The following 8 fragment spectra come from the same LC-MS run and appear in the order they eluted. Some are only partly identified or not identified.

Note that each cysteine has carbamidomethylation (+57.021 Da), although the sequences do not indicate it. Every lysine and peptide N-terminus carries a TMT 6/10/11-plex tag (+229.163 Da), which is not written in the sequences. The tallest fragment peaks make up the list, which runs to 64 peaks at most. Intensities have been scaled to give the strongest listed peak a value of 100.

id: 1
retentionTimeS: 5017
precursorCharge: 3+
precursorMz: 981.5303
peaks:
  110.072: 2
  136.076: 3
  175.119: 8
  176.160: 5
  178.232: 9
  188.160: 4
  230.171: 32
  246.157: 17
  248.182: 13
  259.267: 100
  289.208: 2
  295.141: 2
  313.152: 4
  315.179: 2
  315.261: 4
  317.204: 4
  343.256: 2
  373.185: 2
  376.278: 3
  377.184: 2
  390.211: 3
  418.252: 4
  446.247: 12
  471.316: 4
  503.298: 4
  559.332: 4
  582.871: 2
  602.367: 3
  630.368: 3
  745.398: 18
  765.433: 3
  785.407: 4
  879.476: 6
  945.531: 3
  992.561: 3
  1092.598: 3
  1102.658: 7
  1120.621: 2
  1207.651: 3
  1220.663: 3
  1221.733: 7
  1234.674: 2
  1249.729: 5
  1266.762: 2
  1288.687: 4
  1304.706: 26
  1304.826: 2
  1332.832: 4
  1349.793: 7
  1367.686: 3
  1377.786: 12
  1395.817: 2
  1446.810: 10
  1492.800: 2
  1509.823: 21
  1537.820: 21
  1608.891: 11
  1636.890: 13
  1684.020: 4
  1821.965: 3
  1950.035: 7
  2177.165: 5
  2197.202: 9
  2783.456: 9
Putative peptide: SEIADKFQCVPSQINYVINTR via the M+2 peak
Estimated probability: 99%
Formula: C124[13C]8H212N32[15N]2O39S | Matched intensity: 51% | Neutral mass: 2941.569 Da (M+2 peak) | Residues the ladder does not order: N19-T20
Peak identities:
m/z 175.119: y1
m/z 390.211: y3
m/z 503.298: y4
m/z 602.367: y5
m/z 765.433: y6
m/z 879.476: y7
m/z 992.561: y8
m/z 1120.621: y9
m/z 1207.651: y10
m/z 1304.706: y11
m/z 317.204: b1
m/z 446.247: b2
m/z 559.332: b3
m/z 630.368: b4
m/z 745.398: b5
m/z 1102.658: b6
m/z 1249.729: b7
m/z 1377.786: b8
m/z 1537.820: b9
m/z 1636.890: b10
m/z 373.185: y3-NH3
m/z 289.208: a1
m/z 418.252: a2
m/z 1221.733: a7
m/z 1349.793: a8
m/z 1509.823: a9
m/z 1608.891: a10
m/z 295.141: int PSQ-H2O
m/z 313.152: int PSQ
m/z 377.184: int NYV
m/z 136.076: immonium Y
m/z 230.171: intact tag

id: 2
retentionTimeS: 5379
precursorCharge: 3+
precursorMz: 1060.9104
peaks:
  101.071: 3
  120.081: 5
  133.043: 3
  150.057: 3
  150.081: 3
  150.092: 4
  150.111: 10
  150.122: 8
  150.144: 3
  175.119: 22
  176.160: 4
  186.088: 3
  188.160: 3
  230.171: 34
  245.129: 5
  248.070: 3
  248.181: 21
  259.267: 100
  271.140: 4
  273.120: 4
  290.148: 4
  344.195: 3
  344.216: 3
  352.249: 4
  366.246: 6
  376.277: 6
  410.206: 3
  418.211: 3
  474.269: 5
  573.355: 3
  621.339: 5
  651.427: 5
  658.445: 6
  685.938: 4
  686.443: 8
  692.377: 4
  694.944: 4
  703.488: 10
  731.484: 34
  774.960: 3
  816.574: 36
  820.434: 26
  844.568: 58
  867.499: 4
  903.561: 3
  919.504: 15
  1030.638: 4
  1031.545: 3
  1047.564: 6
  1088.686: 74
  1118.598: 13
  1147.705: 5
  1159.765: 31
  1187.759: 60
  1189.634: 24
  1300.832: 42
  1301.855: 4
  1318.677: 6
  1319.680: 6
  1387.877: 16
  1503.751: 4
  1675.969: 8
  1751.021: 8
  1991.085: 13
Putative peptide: SGKIPFVISCQGQEAAQVGAAFALDR via the M+2 peak
Estimated probability: 95%
Formula: C135[13C]8H230N36[15N]2O41S | Matched intensity: 70% | Neutral mass: 3179.709 Da (M+2 peak) | Residues the ladder does not order: S1-K3, P5-F6, C10-Q11, G12-Q13, G19-A20, A23-L24
Peak identities:
m/z 175.119: y1
m/z 290.148: y2
m/z 474.269: y4
m/z 621.339: y5
m/z 692.377: y6
m/z 820.434: y8
m/z 919.504: y9
m/z 1047.564: y10
m/z 1118.598: y11
m/z 1189.634: y12
m/z 1318.677: y13
m/z 1503.751: y15
m/z 731.484: b3
m/z 366.246: b3^2
m/z 844.568: b4
m/z 1088.686: b6
m/z 1187.759: b7
m/z 1300.832: b8
m/z 1387.877: b9
m/z 1675.969: b11
m/z 273.120: y2-NH3
m/z 703.488: a3
m/z 816.574: a4
m/z 1159.765: a7
m/z 186.088: int QG
m/z 245.129: int PF
m/z 248.070: int SC
m/z 271.140: int AAQ
m/z 344.195: int PFV
m/z 101.071: immonium Q
m/z 120.081: immonium F
m/z 133.043: immonium C(cam)
m/z 230.171: intact tag
m/z 1319.680: y13 M+1

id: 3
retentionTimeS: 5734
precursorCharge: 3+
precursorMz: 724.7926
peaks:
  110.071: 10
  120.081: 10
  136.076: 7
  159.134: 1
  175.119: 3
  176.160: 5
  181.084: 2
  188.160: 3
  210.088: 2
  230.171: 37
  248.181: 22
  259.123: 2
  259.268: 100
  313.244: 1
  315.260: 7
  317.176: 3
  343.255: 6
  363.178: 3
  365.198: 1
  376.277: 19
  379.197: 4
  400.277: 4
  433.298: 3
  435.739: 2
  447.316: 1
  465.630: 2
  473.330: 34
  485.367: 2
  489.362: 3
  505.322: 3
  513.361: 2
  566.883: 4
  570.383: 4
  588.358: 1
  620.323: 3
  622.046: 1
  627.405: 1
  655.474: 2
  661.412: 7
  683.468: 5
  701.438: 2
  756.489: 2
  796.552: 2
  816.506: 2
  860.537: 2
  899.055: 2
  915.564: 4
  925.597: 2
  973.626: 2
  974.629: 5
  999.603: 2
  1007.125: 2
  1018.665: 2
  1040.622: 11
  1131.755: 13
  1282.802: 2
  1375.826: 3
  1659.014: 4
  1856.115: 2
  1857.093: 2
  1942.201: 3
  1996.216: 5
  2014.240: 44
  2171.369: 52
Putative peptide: LGLGLIEDIKGVEK via the M+1 peak
Estimated probability: 99%
Formula: C91[13C]12H178N19[15N]3O27 | Matched intensity: 37% | Neutral mass: 2171.356 Da (M+1 peak) | Residues the ladder does not order: G11-V12
Peak identities:
m/z 376.277: y1
m/z 505.322: y2
m/z 661.412: y4
m/z 1018.665: y5
m/z 1131.755: y6
m/z 1375.826: y8
m/z 1659.014: y11
m/z 343.255: b1
m/z 400.277: b2
m/z 513.361: b3
m/z 570.383: b4
m/z 683.468: b5
m/z 796.552: b6
m/z 925.597: b7
m/z 1040.622: b8
m/z 315.260: a1
m/z 485.367: a3
m/z 655.474: a5
m/z 2171.369: precursor
m/z 230.171: intact tag

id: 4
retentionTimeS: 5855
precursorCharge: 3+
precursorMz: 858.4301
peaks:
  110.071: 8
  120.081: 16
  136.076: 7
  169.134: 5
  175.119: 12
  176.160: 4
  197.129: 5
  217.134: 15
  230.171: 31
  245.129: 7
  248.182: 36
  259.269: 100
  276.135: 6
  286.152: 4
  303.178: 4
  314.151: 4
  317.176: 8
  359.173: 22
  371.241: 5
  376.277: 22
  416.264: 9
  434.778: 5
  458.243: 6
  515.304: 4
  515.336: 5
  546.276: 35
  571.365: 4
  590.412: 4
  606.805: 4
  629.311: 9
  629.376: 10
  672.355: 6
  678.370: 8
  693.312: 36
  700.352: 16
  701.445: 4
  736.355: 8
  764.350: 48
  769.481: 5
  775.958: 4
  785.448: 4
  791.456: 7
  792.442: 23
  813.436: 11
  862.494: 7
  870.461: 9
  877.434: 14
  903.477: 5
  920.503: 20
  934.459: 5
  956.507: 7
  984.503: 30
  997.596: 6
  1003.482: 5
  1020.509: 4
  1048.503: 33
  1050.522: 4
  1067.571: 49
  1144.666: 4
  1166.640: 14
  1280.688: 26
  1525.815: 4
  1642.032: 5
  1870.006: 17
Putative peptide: SNDM(+15.99)ALGNPFNVFQYNVLQR via the M+1 peak
Estimated probability: 98%
Formula: C111[13C]4H175N30[15N]O34S | Matched intensity: 63% | Neutral mass: 2572.268 Da (M+1 peak) | Residues the ladder does not order: S1-D3, P9-F10
Peak identities:
m/z 175.119: y1
m/z 303.178: y2
m/z 416.264: y3
m/z 515.336: y4
m/z 629.376: y5
m/z 792.442: y6
m/z 920.503: y7
m/z 1067.571: y8
m/z 1166.640: y9
m/z 1280.688: y10
m/z 546.276: b3
m/z 693.312: b4
m/z 764.350: b5
m/z 877.434: b6
m/z 934.459: b7
m/z 1048.503: b8
m/z 286.152: y2-NH3
m/z 903.477: y7-NH3
m/z 629.311: b4-CH4SO
m/z 700.352: b5-CH4SO
m/z 813.436: b6-CH4SO
m/z 870.461: b7-CH4SO
m/z 984.503: b8-CH4SO
m/z 736.355: a5
m/z 1020.509: a8
m/z 217.134: int PF-CO
m/z 245.129: int PF
m/z 276.135: int FQ
m/z 359.173: int NPF
m/z 458.243: int PFNV
m/z 120.081: immonium F
m/z 136.076: immonium Y
m/z 230.171: intact tag

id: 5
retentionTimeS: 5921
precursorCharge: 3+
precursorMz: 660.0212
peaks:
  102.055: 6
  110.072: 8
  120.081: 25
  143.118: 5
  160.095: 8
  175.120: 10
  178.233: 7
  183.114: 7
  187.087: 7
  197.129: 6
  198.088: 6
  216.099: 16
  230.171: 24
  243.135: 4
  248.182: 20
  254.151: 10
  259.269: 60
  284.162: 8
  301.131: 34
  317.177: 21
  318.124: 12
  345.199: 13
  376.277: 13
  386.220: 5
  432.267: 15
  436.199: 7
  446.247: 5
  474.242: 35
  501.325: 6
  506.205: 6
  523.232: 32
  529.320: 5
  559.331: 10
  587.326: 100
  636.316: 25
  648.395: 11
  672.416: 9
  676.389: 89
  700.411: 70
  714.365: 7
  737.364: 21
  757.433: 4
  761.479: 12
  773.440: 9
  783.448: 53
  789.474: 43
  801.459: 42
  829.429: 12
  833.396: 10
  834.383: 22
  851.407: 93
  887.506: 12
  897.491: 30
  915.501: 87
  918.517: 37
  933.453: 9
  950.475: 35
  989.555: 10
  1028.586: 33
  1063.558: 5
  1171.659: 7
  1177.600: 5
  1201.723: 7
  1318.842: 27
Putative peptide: N(+0.98)ELITNLVNTLSTCR
Estimated probability: 99%
Formula: C80[13C]4H145N22[15N]O29S | Error: +0.7 ppm | Matched intensity: 61% | Neutral mass: 1977.042 Da | Residues the ladder does not order: T13-C14
Peak identities:
m/z 175.120: y1
m/z 436.199: y3
m/z 523.232: y4
m/z 636.316: y5
m/z 737.364: y6
m/z 851.407: y7
m/z 950.475: y8
m/z 1063.558: y9
m/z 1177.600: y10
m/z 345.199: b1
m/z 474.242: b2
m/z 587.326: b3
m/z 700.411: b4
m/z 801.459: b5
m/z 915.501: b6
m/z 1028.586: b7
m/z 318.124: y2-NH3
m/z 506.205: y4-NH3
m/z 833.396: y7-H2O
m/z 834.383: y7-NH3
m/z 933.453: y8-NH3
m/z 783.448: b5-H2O
m/z 897.491: b6-H2O
m/z 446.247: a2
m/z 559.331: a3
m/z 672.416: a4
m/z 887.506: a6
m/z 198.088: int TN-H2O
m/z 216.099: int TN
m/z 243.135: int EL
m/z 102.055: immonium E
m/z 230.171: intact tag

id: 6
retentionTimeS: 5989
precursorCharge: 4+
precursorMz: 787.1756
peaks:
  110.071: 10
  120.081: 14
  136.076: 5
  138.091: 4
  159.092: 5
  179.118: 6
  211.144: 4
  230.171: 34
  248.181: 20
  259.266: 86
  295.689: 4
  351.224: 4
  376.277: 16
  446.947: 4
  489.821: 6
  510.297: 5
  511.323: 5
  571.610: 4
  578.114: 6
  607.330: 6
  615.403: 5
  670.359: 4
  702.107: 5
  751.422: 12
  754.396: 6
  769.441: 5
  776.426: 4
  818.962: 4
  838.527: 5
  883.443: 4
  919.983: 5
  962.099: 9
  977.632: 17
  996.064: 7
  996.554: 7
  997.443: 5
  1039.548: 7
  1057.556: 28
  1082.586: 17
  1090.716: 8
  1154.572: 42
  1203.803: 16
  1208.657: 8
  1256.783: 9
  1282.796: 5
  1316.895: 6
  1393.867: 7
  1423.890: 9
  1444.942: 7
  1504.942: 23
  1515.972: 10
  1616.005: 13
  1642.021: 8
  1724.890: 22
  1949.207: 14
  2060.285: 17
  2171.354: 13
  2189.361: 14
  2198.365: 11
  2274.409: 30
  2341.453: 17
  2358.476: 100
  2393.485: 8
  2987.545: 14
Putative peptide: FTEFERN(+0.98)ELITNLVNTLSTCRK via the M+1 peak
Estimated probability: 55%
Other possibilities: FTEFERNELITN(+0.98)LVNTLSTCRK via the M+1 peak, 30%; anything else, 15%
Neutral mass: 3144.673 Da (M+1 peak)
Peak identities (first sequence):
m/z 376.277: y1
m/z 1208.657: y8
m/z 996.064: y15^2
m/z 607.330: b3
m/z 754.396: b4
m/z 883.443: b5
m/z 1039.548: b6
m/z 1154.572: b7
m/z 776.426: y4-NH3
m/z 120.081: immonium F
m/z 230.171: intact tag

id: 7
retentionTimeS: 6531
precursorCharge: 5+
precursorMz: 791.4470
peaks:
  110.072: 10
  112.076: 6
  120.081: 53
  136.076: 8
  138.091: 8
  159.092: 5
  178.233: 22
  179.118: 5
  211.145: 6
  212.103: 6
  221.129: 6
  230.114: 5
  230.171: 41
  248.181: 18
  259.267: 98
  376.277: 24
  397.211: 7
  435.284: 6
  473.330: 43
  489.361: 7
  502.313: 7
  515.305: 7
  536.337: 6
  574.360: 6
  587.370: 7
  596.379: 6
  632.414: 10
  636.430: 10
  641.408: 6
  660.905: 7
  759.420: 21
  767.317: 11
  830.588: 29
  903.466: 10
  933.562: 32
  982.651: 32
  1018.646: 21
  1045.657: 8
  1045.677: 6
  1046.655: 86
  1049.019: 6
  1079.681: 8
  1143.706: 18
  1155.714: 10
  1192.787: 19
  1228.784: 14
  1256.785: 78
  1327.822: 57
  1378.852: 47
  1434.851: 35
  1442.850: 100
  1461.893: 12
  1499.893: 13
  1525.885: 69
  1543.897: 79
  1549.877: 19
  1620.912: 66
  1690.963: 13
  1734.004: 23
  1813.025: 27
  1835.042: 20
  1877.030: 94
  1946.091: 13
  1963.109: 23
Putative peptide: KAQM(+15.99)LPLADTFADIGATIADNFQTNKPK via the M+1 peak
Estimated probability: 99%
Formula: C166[13C]16H295N39[15N]4O51S | Matched intensity: 77% | Neutral mass: 3952.199 Da (M+1 peak) | Residues the ladder does not order: K1-M4, A12-D13, G15-A16, T24-N25
Peak identities:
m/z 376.277: y1
m/z 473.330: y2
m/z 830.588: y3
m/z 1045.677: y5
m/z 587.370: y6^2
m/z 660.905: y7^2
m/z 1434.851: y8
m/z 1549.877: y9
m/z 1620.912: y10
m/z 1734.004: y11
m/z 1835.042: y12
m/z 1963.109: y14
m/z 933.562: b4
m/z 1046.655: b5
m/z 1143.706: b6
m/z 1256.785: b7
m/z 1327.822: b8
m/z 1442.850: b9
m/z 1543.897: b10
m/z 1690.963: b11
m/z 1877.030: b13
m/z 1946.091: y14-NH3
m/z 982.651: b5-CH4SO
m/z 1192.787: b7-CH4SO
m/z 1378.852: b9-CH4SO
m/z 1525.885: b10-H2O
m/z 1813.025: b13-CH4SO
m/z 1018.646: a5
m/z 1228.784: a7
m/z 211.145: int LP
m/z 212.103: int QT-H2O
m/z 230.114: int QT
m/z 397.211: int PLAD
m/z 120.081: immonium F
m/z 230.171: intact tag

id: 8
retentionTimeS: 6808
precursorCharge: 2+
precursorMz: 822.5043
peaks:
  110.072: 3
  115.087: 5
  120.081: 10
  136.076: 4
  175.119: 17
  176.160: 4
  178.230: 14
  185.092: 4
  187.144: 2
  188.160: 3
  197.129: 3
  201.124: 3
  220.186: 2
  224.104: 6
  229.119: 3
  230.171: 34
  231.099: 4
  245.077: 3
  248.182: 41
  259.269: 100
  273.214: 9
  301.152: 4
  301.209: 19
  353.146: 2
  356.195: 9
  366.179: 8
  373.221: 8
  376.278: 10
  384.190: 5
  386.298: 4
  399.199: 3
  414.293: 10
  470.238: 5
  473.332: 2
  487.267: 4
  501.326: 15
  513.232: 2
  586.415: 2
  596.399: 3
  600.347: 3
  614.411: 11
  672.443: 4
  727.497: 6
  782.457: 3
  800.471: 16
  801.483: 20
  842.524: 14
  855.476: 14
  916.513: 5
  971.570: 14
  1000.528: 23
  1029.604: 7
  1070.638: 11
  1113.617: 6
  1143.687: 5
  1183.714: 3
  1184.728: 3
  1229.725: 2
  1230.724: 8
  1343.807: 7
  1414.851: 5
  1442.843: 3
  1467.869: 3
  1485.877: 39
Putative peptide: ALSILDEVIATIR via the M+1 peak
Estimated probability: 99%
Formula: C71[13C]4H132N17[15N]O22 | Matched intensity: 36% | Neutral mass: 1642.994 Da (M+1 peak) | Residues the ladder does not order: A10-I12
Peak identities:
m/z 175.119: y1
m/z 672.443: y6
m/z 801.483: y7
m/z 916.513: y8
m/z 1029.604: y9
m/z 1229.725: y11
m/z 301.209: b1
m/z 414.293: b2
m/z 501.326: b3
m/z 614.411: b4
m/z 727.497: b5
m/z 842.524: b6
m/z 971.570: b7
m/z 1070.638: b8
m/z 1183.714: b9
m/z 596.399: b4-H2O
m/z 273.214: a1
m/z 386.298: a2
m/z 473.332: a3
m/z 586.415: a4
m/z 230.171: intact tag
m/z 1184.728: b9 M+1
m/z 1230.724: y11 M+1

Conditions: This sample is of Bacillus subtilis PY79 origin. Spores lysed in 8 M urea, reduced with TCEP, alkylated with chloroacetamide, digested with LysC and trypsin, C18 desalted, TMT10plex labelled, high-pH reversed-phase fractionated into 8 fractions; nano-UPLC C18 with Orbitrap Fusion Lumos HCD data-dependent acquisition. Conditions of this sample: strain: PY79; material: mature spores; extract: high pH reversed-phase peptide fraction; fraction: 7. Cleaved with trypsin.